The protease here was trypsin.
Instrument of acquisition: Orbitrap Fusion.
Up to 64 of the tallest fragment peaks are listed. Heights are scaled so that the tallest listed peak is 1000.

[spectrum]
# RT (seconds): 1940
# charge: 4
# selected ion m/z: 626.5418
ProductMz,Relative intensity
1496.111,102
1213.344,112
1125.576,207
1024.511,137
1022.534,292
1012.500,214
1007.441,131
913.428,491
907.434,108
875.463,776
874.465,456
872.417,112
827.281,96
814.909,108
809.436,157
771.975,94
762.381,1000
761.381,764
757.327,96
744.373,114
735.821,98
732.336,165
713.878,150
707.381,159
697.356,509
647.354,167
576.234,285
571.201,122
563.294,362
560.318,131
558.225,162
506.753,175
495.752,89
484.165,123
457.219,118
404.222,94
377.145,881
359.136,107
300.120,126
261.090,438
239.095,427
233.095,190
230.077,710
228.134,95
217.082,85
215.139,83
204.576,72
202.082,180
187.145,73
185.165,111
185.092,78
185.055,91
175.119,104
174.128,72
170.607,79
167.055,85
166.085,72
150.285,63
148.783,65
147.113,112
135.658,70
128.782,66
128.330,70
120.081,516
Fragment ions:
175.119  y1
233.095  a2
261.090  b2
300.120  internal SDP
457.219  y7²⁺
506.753  y8²⁺
558.225  b5-H2O
563.294  y9²⁺
576.234  b5
697.356  y5
713.878  y12²⁺
762.381  y13-H2O²⁺
814.909  y14²⁺
872.417  y15²⁺
913.428  y7
1012.500  y8
1125.576  y9
Proposed sequence: MELSDPSDSDSTILVSEPC(+57.02)HKR
How sure: good
PTMs: carbamidomethylation on C19
Monoisotopic mass: 2502.1367 Da
Mass error: +0.6 ppm
Intensity explained: 35%
Neutral mass: 2502.138 Da